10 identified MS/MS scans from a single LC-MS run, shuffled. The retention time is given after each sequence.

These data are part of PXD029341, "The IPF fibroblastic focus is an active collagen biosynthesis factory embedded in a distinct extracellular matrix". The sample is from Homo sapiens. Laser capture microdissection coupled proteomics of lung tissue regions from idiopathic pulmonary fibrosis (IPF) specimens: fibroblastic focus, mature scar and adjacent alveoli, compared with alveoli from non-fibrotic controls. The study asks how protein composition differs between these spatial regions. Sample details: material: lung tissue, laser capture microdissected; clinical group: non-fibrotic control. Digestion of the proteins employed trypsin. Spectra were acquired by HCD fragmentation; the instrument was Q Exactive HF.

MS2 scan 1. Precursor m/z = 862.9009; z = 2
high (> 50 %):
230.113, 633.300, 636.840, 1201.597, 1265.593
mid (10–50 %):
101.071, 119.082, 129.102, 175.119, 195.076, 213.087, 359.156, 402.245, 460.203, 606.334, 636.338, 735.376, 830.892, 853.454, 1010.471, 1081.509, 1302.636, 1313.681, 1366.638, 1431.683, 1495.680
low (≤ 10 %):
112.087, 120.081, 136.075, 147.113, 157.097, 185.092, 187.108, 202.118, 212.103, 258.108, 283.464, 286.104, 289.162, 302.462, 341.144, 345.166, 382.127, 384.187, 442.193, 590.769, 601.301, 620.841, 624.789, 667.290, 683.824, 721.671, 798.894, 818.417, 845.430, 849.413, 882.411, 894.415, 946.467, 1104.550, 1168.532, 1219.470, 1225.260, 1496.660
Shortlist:
1. TQETPSAQM[+15.9949]EGFLNR (secure, 99%)
Interpreted peaks:
175.119,y1 +R
289.162,y2 +N
402.245,y3 +L
606.334,y5 +GF
735.376,y6 +E
882.411,y7 +M[+15.9949]
1010.471,y8 +Q
1081.509,y9 +A
1168.532,y10 +S
1265.593,y11 +P
633.300,y11(2+)
1366.638,y12 +T
683.824,y12(2+)
1495.680,y13 +E
230.113,b2 +TQ
359.156,b3 +E
460.203,b4 +T
818.417,y7-CH4SO
946.467,y8-CH4SO
1201.597,y11-CH4SO
601.301,y11-CH4SO(2+)
624.789,y11-NH3(2+)
1302.636,y12-CH4SO
1431.683,y13-CH4SO
212.103,b2-H2O
213.087,b2-NH3
341.144,b3-H2O
442.193,b4-H2O
202.118,a2
157.097,internal PS-CO
185.092,internal PS
258.108,internal QE
384.187,internal PSAQ
101.071,imm(Q)
112.087,imm(R-NH3)
120.081,imm(F)
Retention time: 37.7 min

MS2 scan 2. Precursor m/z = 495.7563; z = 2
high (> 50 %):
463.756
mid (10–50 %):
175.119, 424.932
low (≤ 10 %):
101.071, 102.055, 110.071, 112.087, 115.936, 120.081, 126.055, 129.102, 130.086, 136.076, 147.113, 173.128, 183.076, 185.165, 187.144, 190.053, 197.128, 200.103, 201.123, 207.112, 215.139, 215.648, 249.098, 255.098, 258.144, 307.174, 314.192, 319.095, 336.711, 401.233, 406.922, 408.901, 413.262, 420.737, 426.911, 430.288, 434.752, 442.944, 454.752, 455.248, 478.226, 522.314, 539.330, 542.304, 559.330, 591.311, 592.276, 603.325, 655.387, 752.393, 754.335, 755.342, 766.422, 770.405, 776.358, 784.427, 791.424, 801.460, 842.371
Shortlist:
1. [+42.0106]-M[+15.9949]ELEVRR (secure, 99%)
Interpreted peaks:
175.119,y1 +R
430.288,y3 +VR
559.330,y4 +E
336.711,y5(2+) +L
801.460,y6 +E
401.233,y6(2+)
190.053,b1 +[+42.0106]-M[+15.9949]
319.095,b2 +E
314.192,y2-NH3
413.262,y3-NH3
542.304,y4-NH3
655.387,y5-NH3
784.427,y6-NH3
255.098,b2-CH4SO
752.393,b6-CH4SO
463.756,p-CH4SO(2+)
102.055,imm(E)
112.087,imm(R-NH3)
Retention time: 21.1 min

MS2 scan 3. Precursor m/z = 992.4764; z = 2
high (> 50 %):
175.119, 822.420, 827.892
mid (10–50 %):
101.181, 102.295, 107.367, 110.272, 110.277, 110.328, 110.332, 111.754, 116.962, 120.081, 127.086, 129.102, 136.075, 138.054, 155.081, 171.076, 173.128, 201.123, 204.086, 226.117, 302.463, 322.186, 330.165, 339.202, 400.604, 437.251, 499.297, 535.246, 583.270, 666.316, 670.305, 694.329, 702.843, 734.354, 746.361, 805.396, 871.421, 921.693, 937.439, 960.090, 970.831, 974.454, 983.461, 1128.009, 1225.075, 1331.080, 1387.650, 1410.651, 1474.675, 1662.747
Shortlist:
1. SIEYSPQLEDAGSREFR (secure, 99%)
Interpreted peaks:
175.119,y1 +R
322.186,y2 +F
822.420,y7
937.439,y8 +D
702.843,y12(2+)
746.361,y13(2+) +S
827.892,y14(2+) +Y
201.123,b2 +SI
330.165,b3 +E
1662.747,b15
734.354,y6-NH3
805.396,y7-NH3
1387.650,y12-NH3
694.329,y12-NH3(2+)
1474.675,y13-NH3
173.128,a2
983.461,p-H2O(2+)
226.117,internal PQ
339.202,internal PQL
583.270,internal PQLED
120.081,imm(F)
136.075,imm(Y)
Retention time: 49.2 min

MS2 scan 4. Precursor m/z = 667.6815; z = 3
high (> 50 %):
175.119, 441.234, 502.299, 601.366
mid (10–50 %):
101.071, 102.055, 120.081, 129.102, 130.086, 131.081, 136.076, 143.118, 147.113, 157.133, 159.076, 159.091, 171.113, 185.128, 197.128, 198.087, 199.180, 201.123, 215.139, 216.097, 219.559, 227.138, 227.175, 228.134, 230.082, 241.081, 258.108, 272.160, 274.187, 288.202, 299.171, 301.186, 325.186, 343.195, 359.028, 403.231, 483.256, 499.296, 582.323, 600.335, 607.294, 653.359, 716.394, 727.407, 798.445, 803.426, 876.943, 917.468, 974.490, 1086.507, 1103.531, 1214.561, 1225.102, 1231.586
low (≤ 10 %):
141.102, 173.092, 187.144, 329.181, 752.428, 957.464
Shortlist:
1. GTGLTAVAVQEGNSDVVEVR (secure, 99%)
Interpreted peaks:
175.119,y1 +R
274.187,y2 +V
403.231,y3 +E
502.299,y4 +V
601.366,y5 +V
301.186,y5(2+)
716.394,y6 +D
803.426,y7 +S
917.468,y8 +N
974.490,y9 +G
1103.531,y10 +E
1231.586,y11 +Q
159.076,b2 +GT
216.097,b3 +G
329.181,b4 +L
600.335,b7 +TAV
957.464,y9-NH3
1086.507,y10-NH3
1214.561,y11-NH3
607.294,y11-H2O(2+)
198.087,b3-H2O
483.256,b6-H2O
582.323,b7-H2O
653.359,b8-H2O
752.428,b9-H2O
131.081,a2
143.118,internal GL-CO
171.113,internal GL
173.092,internal TA
187.144,internal LT-CO
197.128,internal LT-H2O
215.139,internal LT
228.134,internal VQ
258.108,internal QE
272.160,internal TGL
299.171,internal AVQ
343.195,internal GLTA
101.071,imm(Q)
102.055,imm(E)
Retention time: 57.4 min

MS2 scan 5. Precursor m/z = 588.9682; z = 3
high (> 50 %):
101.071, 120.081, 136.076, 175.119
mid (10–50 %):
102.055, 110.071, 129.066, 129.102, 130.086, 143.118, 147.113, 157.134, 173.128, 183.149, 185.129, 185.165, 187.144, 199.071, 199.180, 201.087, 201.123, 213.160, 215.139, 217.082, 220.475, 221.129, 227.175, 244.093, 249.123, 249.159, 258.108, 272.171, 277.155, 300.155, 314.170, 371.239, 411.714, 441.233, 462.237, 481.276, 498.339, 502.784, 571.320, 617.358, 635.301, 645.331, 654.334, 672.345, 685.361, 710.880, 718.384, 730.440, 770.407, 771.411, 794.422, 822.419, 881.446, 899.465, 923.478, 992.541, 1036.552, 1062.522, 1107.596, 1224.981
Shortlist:
1. GAESLEAALTHNAEVPR (secure, 99%)
Interpreted peaks:
175.119,y1 +R
272.171,y2 +P
371.239,y3 +V
571.320,y5 +AE
685.361,y6 +N
822.419,y7 +H
411.714,y7(2+)
462.237,y8(2+) +T
1036.552,y9 +L
1107.596,y10 +A
654.334,y12(2+) +EA
710.880,y13(2+) +L
129.066,b2 +GA
258.108,b3 +E
277.155,y5-H2O(2+)
645.331,y12-H2O(2+)
1062.522,b11-H2O
101.071,a2
300.155,internal AEV
314.170,internal LEA
102.055,imm(E)
110.071,imm(H)
Retention time: 56.1 min

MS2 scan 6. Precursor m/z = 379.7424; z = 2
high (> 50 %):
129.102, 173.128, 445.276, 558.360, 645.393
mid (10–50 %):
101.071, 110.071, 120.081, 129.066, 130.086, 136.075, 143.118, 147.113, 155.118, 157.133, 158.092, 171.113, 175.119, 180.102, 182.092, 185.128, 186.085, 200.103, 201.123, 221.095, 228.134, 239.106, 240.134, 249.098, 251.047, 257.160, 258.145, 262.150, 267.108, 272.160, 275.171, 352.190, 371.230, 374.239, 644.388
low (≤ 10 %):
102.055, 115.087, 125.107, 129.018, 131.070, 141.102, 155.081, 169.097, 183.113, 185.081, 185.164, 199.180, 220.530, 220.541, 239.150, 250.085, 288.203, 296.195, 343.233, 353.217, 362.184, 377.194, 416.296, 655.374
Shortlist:
1. LSLAVQK (secure, 99%)
Interpreted peaks:
147.113,y1 +K
275.171,y2 +Q
374.239,y3 +V
445.276,y4 +A
558.360,y5 +L
645.393,y6 +S
201.123,b2 +LS
129.102,y1-H2O
130.086,y1-NH3
257.160,y2-H2O
258.145,y2-NH3
183.113,b2-H2O
296.195,b3-H2O
173.128,a2
371.230,p-NH3(2+)
272.160,internal SLA
101.071,imm(Q)
Retention time: 22.4 min

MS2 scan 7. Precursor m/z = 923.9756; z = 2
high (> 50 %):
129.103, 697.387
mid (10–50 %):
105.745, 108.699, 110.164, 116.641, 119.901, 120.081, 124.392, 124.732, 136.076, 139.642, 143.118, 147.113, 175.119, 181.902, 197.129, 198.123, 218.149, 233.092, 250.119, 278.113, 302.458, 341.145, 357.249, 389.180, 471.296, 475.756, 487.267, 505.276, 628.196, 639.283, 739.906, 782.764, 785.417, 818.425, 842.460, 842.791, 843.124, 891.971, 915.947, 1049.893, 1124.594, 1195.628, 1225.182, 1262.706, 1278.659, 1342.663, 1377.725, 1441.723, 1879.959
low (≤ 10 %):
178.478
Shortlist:
1. NYKVM[+15.9949]AAENIPENPLK (secure, 99%)
Interpreted peaks:
147.113,y1 +K
357.249,y3 +PL
471.296,y4 +N
697.387,y6 +PE
1124.594,y10
1195.628,y11 +A
1342.663,y12 +M[+15.9949]
1441.723,y13 +V
785.417,y14(2+) +K
278.113,b2 +NY
505.276,b4 +KV
129.103,y1-H2O
1278.659,y12-CH4SO
389.180,b3-NH3
487.267,b4-H2O
250.119,a2
891.971,p-CH4SO(2+)
341.145,internal PEN
136.076,imm(Y)
Retention time: 44.8 min

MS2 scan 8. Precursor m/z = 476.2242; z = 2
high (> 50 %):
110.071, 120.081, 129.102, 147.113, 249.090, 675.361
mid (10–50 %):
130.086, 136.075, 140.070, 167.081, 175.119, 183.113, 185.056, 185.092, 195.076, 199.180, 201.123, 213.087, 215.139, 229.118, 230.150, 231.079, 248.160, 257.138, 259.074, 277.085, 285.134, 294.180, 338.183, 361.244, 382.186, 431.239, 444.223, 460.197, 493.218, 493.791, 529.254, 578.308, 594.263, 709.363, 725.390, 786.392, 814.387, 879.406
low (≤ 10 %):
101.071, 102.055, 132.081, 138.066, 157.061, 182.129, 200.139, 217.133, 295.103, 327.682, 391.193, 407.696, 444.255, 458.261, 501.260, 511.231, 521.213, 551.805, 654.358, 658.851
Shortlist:
1. M[+15.9949]EPFHFK (secure, 99%)
Interpreted peaks:
147.113,y1 +K
294.180,y2 +F
431.239,y3 +H
578.308,y4 +F
675.361,y5 +P
338.183,y5(2+)
277.085,b2 +M[+15.9949]E
129.102,y1-H2O
130.086,y1-NH3
786.392,y6-H2O
213.087,b2-CH4SO
259.074,b2-H2O
594.263,b5-CH4SO
249.090,a2
444.223,p-CH4SO(2+)
257.138,internal FH-CO
285.134,internal FH
382.186,internal PFH
511.231,internal EPFH
529.254,internal PFHF
102.055,imm(E)
110.071,imm(H)
120.081,imm(F)
Retention time: 21.7 min

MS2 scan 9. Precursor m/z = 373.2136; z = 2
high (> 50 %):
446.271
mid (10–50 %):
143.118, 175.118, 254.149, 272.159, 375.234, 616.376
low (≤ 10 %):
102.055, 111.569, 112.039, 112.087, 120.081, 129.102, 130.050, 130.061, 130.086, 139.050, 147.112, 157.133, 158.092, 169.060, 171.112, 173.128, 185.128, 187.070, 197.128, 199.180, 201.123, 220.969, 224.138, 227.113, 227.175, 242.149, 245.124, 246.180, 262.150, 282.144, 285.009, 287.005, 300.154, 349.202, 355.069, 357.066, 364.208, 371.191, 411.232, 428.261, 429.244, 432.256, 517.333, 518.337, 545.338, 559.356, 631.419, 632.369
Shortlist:
1. [+42.0106]-SGIALSR (secure, 99%)
Interpreted peaks:
175.118,y1 +R
262.150,y2 +S
375.234,y3 +L
446.271,y4 +A
559.356,y5 +I
616.376,y6 +G
130.050,b1 +[+42.0106]-S
187.070,b2 +G
300.154,b3 +I
371.191,b4 +A
158.092,y1-NH3
245.124,y2-NH3
428.261,y4-H2O
429.244,y4-NH3
169.060,b2-H2O
282.144,b3-H2O
102.055,a1
272.159,a3
364.208,p-H2O(2+)
143.118,internal GI-CO
157.133,internal IA-CO
171.112,internal GI
173.128,internal LS-CO
185.128,internal IA
201.123,internal LS
242.149,internal GIA
112.087,imm(R-NH3)
Retention time: 35.7 min

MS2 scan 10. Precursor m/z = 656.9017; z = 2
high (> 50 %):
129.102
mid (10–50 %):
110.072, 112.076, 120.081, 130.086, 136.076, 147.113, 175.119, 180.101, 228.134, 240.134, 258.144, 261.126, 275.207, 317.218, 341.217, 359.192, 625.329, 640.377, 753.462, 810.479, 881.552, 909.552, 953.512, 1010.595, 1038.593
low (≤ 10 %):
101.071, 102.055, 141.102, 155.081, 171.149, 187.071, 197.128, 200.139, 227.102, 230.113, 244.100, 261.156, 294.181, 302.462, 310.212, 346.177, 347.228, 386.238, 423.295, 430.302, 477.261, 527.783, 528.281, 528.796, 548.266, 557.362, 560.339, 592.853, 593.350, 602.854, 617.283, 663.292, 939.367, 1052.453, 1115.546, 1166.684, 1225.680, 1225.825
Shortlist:
1. GRDIVVLGVEKK (secure, 99%)
Interpreted peaks:
147.113,y1 +K
275.207,y2 +K
560.339,y5 +GVE
640.377,b6
753.462,b7 +L
810.479,b8 +G
909.552,b9 +V
1038.593,b10 +E
1166.684,b11 +K
129.102,y1-H2O
130.086,y1-NH3
386.238,y3-H2O
881.552,a9
1010.595,a10
102.055,imm(E)
Retention time: 19.7 min